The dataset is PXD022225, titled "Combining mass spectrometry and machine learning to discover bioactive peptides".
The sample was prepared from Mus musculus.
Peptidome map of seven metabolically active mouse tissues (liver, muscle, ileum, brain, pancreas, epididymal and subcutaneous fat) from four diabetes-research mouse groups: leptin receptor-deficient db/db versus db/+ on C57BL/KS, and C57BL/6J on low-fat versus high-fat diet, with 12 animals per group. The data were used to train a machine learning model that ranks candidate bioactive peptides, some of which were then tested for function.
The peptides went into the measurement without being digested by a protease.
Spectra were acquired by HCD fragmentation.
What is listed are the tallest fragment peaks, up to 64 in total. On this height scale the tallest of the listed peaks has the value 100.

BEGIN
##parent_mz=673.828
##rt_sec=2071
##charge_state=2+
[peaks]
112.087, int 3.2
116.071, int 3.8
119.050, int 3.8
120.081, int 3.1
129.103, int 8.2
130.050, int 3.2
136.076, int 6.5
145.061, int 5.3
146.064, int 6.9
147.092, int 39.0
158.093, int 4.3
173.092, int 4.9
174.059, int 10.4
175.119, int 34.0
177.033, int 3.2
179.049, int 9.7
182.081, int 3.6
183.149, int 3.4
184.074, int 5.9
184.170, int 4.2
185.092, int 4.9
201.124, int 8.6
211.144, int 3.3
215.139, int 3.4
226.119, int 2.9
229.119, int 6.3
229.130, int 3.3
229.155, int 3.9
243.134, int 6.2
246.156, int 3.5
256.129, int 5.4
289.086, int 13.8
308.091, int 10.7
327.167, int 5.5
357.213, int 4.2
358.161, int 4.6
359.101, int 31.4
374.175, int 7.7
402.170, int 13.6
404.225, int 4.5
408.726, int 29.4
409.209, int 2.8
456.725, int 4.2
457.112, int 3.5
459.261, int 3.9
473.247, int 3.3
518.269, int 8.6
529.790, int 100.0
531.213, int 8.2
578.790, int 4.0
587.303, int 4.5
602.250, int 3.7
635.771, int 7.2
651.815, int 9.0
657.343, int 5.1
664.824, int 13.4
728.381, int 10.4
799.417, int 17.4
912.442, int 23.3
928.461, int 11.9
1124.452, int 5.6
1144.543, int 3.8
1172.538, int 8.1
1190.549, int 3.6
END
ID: (ac)-MDLEAARNGTAR
Certainty: 0.99
Alternatives: -
Modified residues: acetylation on the N-terminus | Chemical formula: C53H91N19O20S | Matched intensity: 61% | Protein: Phosphatidylcholine translocator ABCB4 (Abcb4, P21440) | Position in protein: 1-12 | Precursor neutral mass: 1345.641 Da | Residues whose order the peaks leave open: A6-R7, G9-T10
Ion assignments:
ion	m/z
Imm-R-NH3	112.087
a1	146.064
y1-NH3	158.093
internal TA	173.092
b1	174.059
y1	175.119
internal DL-CO	201.124
internal LE-CO	215.139
internal DL	229.119
y2-NH3	229.130
internal LE	243.134
y2	246.156
b2	289.086
internal DLE	358.161
a3	374.175
b3	402.170
y4	404.225
y8++	408.726
y9++	473.247
y5	518.269
y10++	529.790
b4	531.213
y11-NH3++	578.790
y11++	587.303
b5	602.250
y6-NH3	657.343
prec-H2O++	664.824
y7-NH3	728.381
y8-NH3	799.417
y9-NH3	928.461
a11	1144.543
b11	1172.538